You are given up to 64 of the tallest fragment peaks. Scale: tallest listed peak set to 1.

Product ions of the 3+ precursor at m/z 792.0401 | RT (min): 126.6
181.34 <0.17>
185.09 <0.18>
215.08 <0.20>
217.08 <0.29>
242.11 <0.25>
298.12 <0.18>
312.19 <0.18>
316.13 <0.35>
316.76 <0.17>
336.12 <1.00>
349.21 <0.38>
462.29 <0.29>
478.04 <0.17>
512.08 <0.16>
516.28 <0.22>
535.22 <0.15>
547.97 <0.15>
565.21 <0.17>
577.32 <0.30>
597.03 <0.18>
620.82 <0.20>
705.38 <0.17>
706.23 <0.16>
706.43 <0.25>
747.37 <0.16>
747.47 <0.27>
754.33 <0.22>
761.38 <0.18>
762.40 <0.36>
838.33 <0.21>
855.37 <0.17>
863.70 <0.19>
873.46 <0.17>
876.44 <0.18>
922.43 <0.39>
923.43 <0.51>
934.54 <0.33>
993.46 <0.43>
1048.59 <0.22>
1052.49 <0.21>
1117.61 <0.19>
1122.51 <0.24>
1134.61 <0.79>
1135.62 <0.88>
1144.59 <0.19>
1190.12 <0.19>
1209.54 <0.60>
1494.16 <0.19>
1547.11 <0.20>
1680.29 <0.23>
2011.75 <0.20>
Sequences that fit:
1. MTTLFC(cam)INALSEAC(cam)GQDITTK [very high]
Monoisotopic mass: 2373.1015 Da; Bond coverage: 11 of 20; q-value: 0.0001; Protein match: Protein phosphatase 2, regulatory subunit A, beta b (PPP2R1B, A0A671WJ40); Protein positions: 499-519; Protein's organism: Sparus aurata; Neutral mass: 2373.098 Da
Peak annotations: y(3) +TTK at 349.21 | y(4) +I at 462.29 | y(5) +D at 577.32 | y(6) +Q at 705.38 | y(7) +G at 762.40 | y(8) +C(cam) at 922.43 | y(9) +A at 993.46 | y(10) +E at 1122.51 | y(11) +S at 1209.54 | b(6) at 754.33 | b(9) +INA at 1052.49 | b(2)-18 at 215.08 | b(3)-18 at 316.13

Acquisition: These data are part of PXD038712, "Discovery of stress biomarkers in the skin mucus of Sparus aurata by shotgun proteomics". This one is from Sparus aurata. Sample conditions: material: skin mucus; treatment: hypoxia. The peptides come from proteins digested with trypsin. The mass spectrometer used for acquisition was Q Exactive.